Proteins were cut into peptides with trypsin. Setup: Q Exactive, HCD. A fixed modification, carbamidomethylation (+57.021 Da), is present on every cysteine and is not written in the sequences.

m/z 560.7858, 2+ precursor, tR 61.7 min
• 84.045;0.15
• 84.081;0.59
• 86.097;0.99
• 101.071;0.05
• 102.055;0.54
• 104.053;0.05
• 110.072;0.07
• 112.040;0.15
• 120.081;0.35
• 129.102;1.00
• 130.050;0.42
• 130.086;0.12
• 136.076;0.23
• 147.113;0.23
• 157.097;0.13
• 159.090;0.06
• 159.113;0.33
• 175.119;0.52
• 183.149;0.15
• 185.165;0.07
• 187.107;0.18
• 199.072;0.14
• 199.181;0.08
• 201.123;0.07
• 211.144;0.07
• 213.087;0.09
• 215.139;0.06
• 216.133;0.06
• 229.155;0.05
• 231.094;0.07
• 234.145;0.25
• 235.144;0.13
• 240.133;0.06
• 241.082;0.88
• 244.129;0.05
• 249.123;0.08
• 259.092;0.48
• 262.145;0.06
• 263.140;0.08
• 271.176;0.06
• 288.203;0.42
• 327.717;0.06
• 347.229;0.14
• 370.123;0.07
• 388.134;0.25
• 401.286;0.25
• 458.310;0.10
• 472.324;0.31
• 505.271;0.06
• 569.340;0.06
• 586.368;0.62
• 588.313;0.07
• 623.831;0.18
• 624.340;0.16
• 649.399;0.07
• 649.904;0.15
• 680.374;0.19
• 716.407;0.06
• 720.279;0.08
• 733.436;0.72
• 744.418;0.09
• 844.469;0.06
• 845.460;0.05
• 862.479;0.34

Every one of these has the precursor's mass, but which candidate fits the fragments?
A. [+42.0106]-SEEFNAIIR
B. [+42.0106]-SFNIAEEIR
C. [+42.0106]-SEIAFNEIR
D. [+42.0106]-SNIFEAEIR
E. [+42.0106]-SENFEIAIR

The answer is A.

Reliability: 0.99
Fragment matches:
175.119	y1
288.203	y2
401.286	y3
472.324	y4
586.368	y5
733.436	y6
862.479	y7
130.050	b1
259.092	b2
388.134	b3
720.279	b6
271.176	y2-17
569.340	y5-17
716.407	y6-17
844.469	y7-18
845.460	y7-17
241.082	b2-18
370.123	b3-18
102.055	a1
231.094	a2
84.045	Imm-E-18
86.097	Imm-L/I
120.081	Imm-F